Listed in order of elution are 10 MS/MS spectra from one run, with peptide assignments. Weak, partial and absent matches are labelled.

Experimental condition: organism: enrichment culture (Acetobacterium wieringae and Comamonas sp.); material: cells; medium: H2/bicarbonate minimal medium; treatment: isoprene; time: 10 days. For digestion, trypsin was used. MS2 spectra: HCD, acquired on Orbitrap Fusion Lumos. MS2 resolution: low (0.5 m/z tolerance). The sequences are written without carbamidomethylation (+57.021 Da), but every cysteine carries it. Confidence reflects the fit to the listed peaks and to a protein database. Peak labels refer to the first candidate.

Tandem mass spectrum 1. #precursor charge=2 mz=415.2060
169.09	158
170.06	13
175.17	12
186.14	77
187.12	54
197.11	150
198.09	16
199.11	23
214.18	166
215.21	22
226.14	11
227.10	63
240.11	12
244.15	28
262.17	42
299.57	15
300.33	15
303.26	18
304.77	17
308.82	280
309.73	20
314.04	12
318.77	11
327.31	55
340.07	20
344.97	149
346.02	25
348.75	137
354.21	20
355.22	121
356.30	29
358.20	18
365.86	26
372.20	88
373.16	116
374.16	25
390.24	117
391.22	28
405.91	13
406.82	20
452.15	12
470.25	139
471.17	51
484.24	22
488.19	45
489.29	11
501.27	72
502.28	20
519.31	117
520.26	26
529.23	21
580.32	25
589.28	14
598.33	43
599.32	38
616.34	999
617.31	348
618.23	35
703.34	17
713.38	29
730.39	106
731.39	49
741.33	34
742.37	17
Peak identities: 262.17 -> y2 | 390.24 -> y3 | 519.31 -> y4 | 616.34 -> y5 | 308.82 -> y5^2 | 730.39 -> y6 | 365.86 -> y6^2 | 214.18 -> b2 | 244.15 -> y2-H2O | 372.20 -> y3-H2O | 373.16 -> y3-NH3 | 501.27 -> y4-H2O | 598.33 -> y5-H2O | 713.38 -> y6-NH3 | 197.11 -> b2-NH3 | 186.14 -> a2 | 374.16 -> y3-NH3 isotope | 391.22 -> y3 isotope | 520.26 -> y4 isotope | 617.31 -> y5 isotope | 731.39 -> y6 isotope
Suggested sequence: VNPEQDK
Certainty: 0.95
Chemical formula: C34H56N10O14
Theoretical neutral mass: 828.3977 Da
Error: -0.4 ppm
Order not fixed by the main ion series: D6-K7

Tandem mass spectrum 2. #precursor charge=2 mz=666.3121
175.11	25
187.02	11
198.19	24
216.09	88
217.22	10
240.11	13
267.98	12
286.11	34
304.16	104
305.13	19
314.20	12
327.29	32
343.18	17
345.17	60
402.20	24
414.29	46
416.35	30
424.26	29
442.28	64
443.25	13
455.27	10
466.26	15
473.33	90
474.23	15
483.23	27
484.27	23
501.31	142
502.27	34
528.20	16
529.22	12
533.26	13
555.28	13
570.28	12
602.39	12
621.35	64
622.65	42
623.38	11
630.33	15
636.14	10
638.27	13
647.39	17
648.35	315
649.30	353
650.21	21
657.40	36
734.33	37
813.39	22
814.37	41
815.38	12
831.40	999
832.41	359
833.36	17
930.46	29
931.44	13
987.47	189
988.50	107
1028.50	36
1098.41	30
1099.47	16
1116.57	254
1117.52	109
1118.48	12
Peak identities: no assignments
Suggested sequence: no peptide assigned

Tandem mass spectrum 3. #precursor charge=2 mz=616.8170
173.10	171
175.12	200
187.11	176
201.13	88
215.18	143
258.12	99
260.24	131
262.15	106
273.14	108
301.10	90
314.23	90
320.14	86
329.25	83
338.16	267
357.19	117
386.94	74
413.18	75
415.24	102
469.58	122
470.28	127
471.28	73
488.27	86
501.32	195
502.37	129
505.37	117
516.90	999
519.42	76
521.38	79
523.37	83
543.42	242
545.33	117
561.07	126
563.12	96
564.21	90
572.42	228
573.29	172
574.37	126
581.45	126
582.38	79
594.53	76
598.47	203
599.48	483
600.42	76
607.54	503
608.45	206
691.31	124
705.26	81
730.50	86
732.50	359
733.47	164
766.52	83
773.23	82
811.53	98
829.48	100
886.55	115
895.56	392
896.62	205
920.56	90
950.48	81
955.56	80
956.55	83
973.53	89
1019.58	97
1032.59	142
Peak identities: 260.24 -> y2 | 505.37 -> y5 | 732.50 -> y7 | 895.56 -> y8 | 1032.59 -> y9 | 516.90 -> y9^2 | 581.45 -> y10^2 | 201.13 -> b2 | 338.16 -> b3 | 501.32 -> b4 | 829.48 -> b7 | 886.55 -> b8 | 973.53 -> b9 | 329.25 -> y3-H2O | 488.27 -> y5-NH3 | 320.14 -> b3-H2O | 955.56 -> b9-H2O | 956.55 -> b9-NH3 | 173.10 -> a2 | 607.54 -> precursor-H2O^2 | 733.47 -> y7 isotope | 896.62 -> y8 isotope
Suggested sequence: AEHYNLTGSIK
Certainty: 0.99
Chemical formula: C54H85N15O18
Theoretical neutral mass: 1231.6197 Da
Error: -0.2 ppm
Order not fixed by the main ion series: N5-L6, I10-K11

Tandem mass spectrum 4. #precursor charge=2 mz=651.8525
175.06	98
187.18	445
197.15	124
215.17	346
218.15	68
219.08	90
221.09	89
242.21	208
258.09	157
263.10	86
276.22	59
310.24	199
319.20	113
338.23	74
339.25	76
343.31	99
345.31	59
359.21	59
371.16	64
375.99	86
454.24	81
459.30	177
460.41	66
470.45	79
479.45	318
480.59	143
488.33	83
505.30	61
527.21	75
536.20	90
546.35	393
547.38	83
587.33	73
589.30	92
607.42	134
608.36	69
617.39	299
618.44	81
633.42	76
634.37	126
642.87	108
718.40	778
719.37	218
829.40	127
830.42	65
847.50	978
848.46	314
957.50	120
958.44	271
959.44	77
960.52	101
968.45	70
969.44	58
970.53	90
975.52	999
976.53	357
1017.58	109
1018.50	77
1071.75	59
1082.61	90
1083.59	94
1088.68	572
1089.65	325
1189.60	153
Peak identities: 175.06 -> y1 | 459.30 -> y4 | 546.35 -> y5 | 617.39 -> y6 | 718.40 -> y7 | 847.50 -> y8 | 975.52 -> y9 | 488.33 -> y9^2 | 1088.68 -> y10 | 1189.60 -> y11 | 215.17 -> b2 | 829.40 -> y8-H2O | 957.50 -> y9-H2O | 958.44 -> y9-NH3 | 479.45 -> y9-H2O^2 | 197.15 -> b2-H2O | 310.24 -> b3-H2O | 187.18 -> a2 | 642.87 -> precursor-H2O^2 | 460.41 -> y4 isotope | 547.38 -> y5 isotope | 618.44 -> y6 isotope | 719.37 -> y7 isotope | 848.46 -> y8 isotope | 959.44 -> y9-NH3 isotope | 976.53 -> y9 isotope | 1089.65 -> y10 isotope
Suggested sequence: ITIQETASGQVR
Certainty: 0.99
Chemical formula: C54H95N17O20
Theoretical neutral mass: 1301.6939 Da
Error: -2.7 ppm
Order not fixed by the main ion series: G9-V11

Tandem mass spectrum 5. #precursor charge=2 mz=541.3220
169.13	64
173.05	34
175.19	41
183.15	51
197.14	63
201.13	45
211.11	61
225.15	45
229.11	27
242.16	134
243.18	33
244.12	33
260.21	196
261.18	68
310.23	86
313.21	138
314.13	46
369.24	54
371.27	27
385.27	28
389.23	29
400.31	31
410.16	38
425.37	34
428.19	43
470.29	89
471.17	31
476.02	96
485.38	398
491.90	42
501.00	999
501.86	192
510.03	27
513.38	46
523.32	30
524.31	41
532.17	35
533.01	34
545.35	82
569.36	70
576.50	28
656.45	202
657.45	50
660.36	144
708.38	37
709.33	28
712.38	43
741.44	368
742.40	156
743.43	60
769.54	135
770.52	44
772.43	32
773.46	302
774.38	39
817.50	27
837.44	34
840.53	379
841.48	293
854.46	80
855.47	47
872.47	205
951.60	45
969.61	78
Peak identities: 175.19 -> y1 | 369.24 -> y3 | 470.29 -> y4 | 569.36 -> y5 | 656.45 -> y6 | 769.54 -> y7 | 385.27 -> y7^2 | 840.53 -> y8 | 242.16 -> b2 | 313.21 -> b3 | 513.38 -> b5 | 951.60 -> y9-NH3 | 476.02 -> y9-H2O^2 | 225.15 -> b2-NH3 | 471.17 -> y4 isotope | 657.45 -> y6 isotope | 770.52 -> y7 isotope
Suggested sequence: IQALSVTPPR
Certainty: 0.95
Chemical formula: C48H84N14O14
Theoretical neutral mass: 1080.6291 Da
Error: +0.3 ppm
Order not fixed by the main ion series: I1-Q2

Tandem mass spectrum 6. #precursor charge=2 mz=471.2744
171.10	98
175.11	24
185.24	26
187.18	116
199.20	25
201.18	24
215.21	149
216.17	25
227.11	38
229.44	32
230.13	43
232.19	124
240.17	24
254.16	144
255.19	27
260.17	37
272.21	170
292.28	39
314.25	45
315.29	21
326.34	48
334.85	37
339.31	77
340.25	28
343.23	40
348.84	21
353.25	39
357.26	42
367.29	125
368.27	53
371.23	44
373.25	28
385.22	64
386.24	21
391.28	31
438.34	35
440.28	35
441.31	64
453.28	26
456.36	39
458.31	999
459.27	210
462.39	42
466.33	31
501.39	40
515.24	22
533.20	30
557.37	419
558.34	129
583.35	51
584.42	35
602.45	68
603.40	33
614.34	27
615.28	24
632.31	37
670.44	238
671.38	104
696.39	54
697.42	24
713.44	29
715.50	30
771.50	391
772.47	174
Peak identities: 175.11 -> y1 | 232.19 -> y2 | 458.31 -> y4 | 557.37 -> y5 | 670.44 -> y6 | 771.50 -> y7 | 171.10 -> b2 | 272.21 -> b3 | 385.22 -> b4 | 215.21 -> y2-NH3 | 343.23 -> y3-H2O | 440.28 -> y4-H2O | 254.16 -> b3-H2O | 367.29 -> b4-H2O | 466.33 -> b5-H2O | 459.27 -> y4 isotope | 558.34 -> y5 isotope | 671.38 -> y6 isotope | 772.47 -> y7 isotope
Suggested sequence: GITLVPEGR
Certainty: 0.95
Chemical formula: C41H72N12O13
Theoretical neutral mass: 940.5342 Da
Error: +0.1 ppm
Order not fixed by the main ion series: G1-I2, P6-E7

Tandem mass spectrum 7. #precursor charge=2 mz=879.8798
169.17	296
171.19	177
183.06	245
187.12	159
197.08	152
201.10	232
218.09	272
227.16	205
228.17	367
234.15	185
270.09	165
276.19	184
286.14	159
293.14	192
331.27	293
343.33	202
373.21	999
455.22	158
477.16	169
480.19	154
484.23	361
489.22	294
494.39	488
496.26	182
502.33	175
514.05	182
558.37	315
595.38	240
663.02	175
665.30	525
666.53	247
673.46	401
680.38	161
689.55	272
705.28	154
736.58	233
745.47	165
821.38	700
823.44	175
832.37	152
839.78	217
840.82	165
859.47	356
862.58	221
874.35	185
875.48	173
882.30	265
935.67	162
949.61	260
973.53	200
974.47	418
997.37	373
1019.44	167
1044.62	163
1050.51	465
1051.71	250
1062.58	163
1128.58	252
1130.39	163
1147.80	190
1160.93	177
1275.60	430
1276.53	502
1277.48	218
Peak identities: no assignments
Suggested sequence: none found

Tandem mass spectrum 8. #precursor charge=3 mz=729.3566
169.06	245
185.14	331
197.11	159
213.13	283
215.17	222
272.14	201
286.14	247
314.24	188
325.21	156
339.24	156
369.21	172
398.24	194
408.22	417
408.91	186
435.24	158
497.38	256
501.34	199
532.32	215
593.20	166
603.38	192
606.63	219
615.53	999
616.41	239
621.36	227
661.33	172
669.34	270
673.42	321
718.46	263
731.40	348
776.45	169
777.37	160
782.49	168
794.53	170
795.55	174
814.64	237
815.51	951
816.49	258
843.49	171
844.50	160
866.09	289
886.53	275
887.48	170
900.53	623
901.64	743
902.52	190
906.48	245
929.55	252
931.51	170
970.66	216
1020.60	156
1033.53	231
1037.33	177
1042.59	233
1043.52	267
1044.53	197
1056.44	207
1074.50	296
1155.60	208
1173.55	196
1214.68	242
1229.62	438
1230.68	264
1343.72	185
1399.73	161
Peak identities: 435.24 -> y3 | 621.36 -> y5 | 906.48 -> y8 | 1043.52 -> y9 | 1399.73 -> y12 | 866.09 -> y15^2 | 901.64 -> y16^2 | 1037.33 -> y19^2 | 286.14 -> b3 | 669.34 -> b13^2 | 603.38 -> y5-H2O | 970.66 -> y18-H2O^2 | 1044.53 -> y9 isotope
Suggested sequence: IDGVASMIELNHGLDGEPYR
Certainty: 0.95
Chemical formula: C94H148N26O32S
Theoretical neutral mass: 2185.0474 Da
Error: +0.3 ppm
Order not fixed by the main ion series: D2-G3, S6-I8, E9-N11, L14-D15, G16-E17, P18-R20

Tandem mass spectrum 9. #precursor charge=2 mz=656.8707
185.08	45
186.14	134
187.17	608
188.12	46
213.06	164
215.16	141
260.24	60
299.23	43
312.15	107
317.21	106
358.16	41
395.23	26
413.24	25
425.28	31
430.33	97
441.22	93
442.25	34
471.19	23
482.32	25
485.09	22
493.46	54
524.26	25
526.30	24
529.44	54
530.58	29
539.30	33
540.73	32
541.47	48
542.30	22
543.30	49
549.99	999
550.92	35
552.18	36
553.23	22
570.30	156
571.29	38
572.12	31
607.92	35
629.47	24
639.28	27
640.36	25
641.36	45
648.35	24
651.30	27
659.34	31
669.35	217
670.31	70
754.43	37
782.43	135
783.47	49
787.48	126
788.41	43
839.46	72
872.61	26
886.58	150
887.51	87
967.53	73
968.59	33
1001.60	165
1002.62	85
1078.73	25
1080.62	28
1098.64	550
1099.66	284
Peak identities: 260.24 -> y2 | 317.21 -> y3 | 430.33 -> y4 | 529.44 -> y5 | 787.48 -> y7 | 886.58 -> y8 | 1001.60 -> y9 | 1098.64 -> y10 | 549.99 -> y10^2 | 215.16 -> b2 | 312.15 -> b3 | 526.30 -> b5 | 299.23 -> y3-H2O | 413.24 -> y4-NH3 | 641.36 -> y6-NH3 | 1080.62 -> y10-H2O | 187.17 -> a2 | 788.41 -> y7 isotope | 887.51 -> y8 isotope | 1002.62 -> y9 isotope | 1099.66 -> y10 isotope
Suggested sequence: TLPDVEEVLGKL
Certainty: 0.95
Chemical formula: C59H101N13O20
Theoretical neutral mass: 1311.7286 Da
Error: -1.3 ppm
Order not fixed by the main ion series: T1-L2, K11-L12

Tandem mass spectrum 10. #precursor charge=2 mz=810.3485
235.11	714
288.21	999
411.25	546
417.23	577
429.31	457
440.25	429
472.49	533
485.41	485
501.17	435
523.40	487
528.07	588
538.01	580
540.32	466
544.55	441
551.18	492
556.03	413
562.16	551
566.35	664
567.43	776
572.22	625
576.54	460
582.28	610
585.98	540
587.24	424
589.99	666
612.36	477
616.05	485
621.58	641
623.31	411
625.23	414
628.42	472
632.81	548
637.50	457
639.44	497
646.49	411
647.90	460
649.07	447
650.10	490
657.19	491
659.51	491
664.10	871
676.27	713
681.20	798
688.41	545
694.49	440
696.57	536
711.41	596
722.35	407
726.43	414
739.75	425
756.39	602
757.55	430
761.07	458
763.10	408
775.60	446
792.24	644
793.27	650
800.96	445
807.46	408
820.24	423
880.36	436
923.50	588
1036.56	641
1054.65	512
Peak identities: no assignments
Suggested sequence: no reliable match